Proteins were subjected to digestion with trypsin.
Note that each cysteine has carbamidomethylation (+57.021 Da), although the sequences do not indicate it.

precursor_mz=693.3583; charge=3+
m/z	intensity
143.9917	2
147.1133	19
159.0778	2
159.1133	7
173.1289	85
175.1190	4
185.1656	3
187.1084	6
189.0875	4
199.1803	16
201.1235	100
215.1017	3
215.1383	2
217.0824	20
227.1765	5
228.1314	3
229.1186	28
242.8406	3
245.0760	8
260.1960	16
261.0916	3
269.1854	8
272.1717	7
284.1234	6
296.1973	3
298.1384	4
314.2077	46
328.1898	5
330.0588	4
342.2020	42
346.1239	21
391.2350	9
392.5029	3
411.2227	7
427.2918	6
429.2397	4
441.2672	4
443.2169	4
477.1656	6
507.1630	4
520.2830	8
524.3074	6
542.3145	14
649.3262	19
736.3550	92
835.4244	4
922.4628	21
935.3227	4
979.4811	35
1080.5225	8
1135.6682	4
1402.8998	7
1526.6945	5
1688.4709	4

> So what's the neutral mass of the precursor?
The neutral mass is 2077.053 Da, from (m/z − 1.00728) × 3.

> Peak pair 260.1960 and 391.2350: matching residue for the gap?
They sit 131.0390 apart, and that matches methionine (M) (residue mass 131.0405).

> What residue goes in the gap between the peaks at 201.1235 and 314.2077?
The interval measures 113.0842 and matches leucine or isoleucine (L/I), residue mass 113.0841.

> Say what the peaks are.
147.1133	y1
260.1960	y2
391.2350	y3
520.2830	y4
649.3262	y5
736.3550	y6
835.4244	y7
922.4628	y8
979.4811	y9
1080.5225	y10
201.1235	b2
314.2077	b3
427.2918	b4
542.3145	b5
296.1973	b3-H2O
524.3074	b5-H2O
173.1289	a2
159.0778	int TG
159.1133	int SV-CO
187.1084	int SV
189.0875	int SE-CO
199.1803	int LL-CO
215.1017	int VD
217.0824	int SE
227.1765	int LL
229.1186	int ID
245.0760	int DE
261.0916	int EM
328.1898	int DIV
342.2020	int LID
346.1239	int DET
443.2169	int DIVD
477.1656	int SEEM

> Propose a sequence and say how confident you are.
SLLIDIVDETGSVSEEMLK (prob. 99%)

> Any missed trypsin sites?
Zero.